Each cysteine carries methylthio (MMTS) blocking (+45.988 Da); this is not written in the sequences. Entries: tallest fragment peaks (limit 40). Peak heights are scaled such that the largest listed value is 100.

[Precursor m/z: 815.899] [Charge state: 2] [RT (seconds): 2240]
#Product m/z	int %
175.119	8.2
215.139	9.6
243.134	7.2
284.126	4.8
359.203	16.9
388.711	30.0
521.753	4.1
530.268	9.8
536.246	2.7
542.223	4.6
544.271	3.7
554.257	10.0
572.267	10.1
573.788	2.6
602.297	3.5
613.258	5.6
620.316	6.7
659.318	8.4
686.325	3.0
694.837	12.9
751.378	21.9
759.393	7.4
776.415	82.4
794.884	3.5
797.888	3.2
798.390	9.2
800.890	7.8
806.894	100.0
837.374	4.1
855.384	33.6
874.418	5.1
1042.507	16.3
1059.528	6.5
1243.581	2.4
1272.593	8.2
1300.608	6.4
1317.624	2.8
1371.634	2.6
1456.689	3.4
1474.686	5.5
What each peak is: y1 (175.119), y3 (359.203), y7 (776.415), y10 (1059.528), y10^2 (530.268), y11^2 (573.788), y12^2 (602.297), y14 (1317.624), y14^2 (659.318), y15^2 (694.837), y16^2 (751.378), b2 (243.134), b7 (572.267), b10 (855.384), b14 (1272.593), b16 (1456.689), y7-NH3 (759.393), y8-NH3 (874.418), y10-NH3 (1042.507), y10-NH3^2 (521.753), y13-NH3 (1243.581), y14-NH3 (1300.608), y15-NH3 (1371.634), y15-NH3^2 (686.325), b7-H2O (554.257), b10-H2O (837.374), a2 (215.139), a7 (544.271), p-H2O^2 (806.894), int PAD (284.126)
Best hit: ELAGGGSPADGGFRPSR [firm]
Calculated mass: 1629.7859 Da
Intensity explained: 84%
Bond coverage: 9 of 16
Protein: NAD kinase 2, mitochondrial (Nadk2, Q1HCL7)
Protein positions: 37-53
Organism: Rattus norvegicus
Observed mass: 1629.783 Da
Order taken from the database: P8-D10, G11-R14, P15-S16

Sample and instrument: Biological source: Rattus norvegicus. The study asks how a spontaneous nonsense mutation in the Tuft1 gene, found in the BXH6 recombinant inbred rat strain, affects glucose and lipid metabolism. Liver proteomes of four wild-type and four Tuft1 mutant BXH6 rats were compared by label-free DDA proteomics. Experimental condition: strain: BXH6 recombinant inbred; material: liver; genotype: Tuft1 nonsense mutant. The peptides come from proteins digested with trypsin. Fragment spectra were generated by HCD and measured on Orbitrap Exploris 480.